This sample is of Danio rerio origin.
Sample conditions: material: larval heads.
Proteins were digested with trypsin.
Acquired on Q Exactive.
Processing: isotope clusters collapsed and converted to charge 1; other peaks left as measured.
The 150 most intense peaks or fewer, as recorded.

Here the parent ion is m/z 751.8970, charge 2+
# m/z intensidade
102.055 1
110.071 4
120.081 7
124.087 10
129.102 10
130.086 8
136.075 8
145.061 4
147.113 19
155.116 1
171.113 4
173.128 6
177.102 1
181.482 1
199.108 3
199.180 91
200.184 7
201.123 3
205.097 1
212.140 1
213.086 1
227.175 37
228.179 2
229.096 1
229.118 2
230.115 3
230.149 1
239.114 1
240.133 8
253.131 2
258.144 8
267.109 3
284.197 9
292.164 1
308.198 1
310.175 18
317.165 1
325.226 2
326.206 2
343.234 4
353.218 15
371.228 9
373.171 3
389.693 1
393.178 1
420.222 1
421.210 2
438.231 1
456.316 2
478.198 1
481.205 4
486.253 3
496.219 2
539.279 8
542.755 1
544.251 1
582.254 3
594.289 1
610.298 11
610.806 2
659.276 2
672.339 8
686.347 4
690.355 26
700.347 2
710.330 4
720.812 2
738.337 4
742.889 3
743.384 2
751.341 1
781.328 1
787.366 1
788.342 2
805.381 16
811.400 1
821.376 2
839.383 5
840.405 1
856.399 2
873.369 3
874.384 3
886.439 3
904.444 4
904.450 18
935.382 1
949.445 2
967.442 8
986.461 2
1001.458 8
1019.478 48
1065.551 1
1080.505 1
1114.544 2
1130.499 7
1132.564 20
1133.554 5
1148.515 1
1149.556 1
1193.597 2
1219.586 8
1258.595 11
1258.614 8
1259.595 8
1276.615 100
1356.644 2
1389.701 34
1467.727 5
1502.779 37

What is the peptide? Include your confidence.
LLGSLDIDHTQYK
Assignment confidence: very strong
Not ruled out: none close

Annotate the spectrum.
| m/z | ion |
|---|---|
| 1276.62 | y11 |
| 199.18 | a2 |
| 1019.48 | y8 |
| 227.18 | b2 |
| 1502.78 | precursor |
| 1389.70 | y12 |
| 1132.56 | y9 |
| 147.11 | y1 |
| 310.18 | y2 |
| 904.45 | y7 |
| 353.22 | b4-H2O |
| 610.30 | y10^2+ |
| 129.10 | y1-H2O |
| 371.23 | b4 |
| 284.20 | b3 |
| 130.09 | y1-NH3 |
| 240.13 | internal-LGS-H2O |
| 1001.46 | y8-H2O |
| 136.08 | Y immonium |
| 539.28 | y4 |
| 258.14 | internal-LGS |
| 1219.59 | y10 |
| 1258.61 | y11-H2O |
| 200.18 | a2 13C |
| 173.13 | internal-SL-CO |
| 171.11 | internal-LG |
| 686.35 | y12-H2O^2+ |
| 110.07 | H immonium |
| 481.21 | internal-DIDH |
| 343.23 | a4 |
| 145.06 | internal-GS |
| 373.17 | internal-GSLD |
| 230.12 | internal-TQ |
| 742.89 | precursor-H2O^2+ |
| 201.12 | internal-SL |
| 886.44 | y7-H2O |
| 229.12 | internal-LD |
| 421.21 | y3-NH3 |
| 1193.60 | b11 |
| 228.18 | b2 13C |
| 1114.54 | y9-H2O |
| 438.23 | y3 |
| 420.22 | y3-H2O |
| 292.16 | y2-H2O |
| 1065.55 | b10 |
| 239.11 | internal-HT |
| 393.18 | internal-TQY |

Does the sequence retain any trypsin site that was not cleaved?
None present.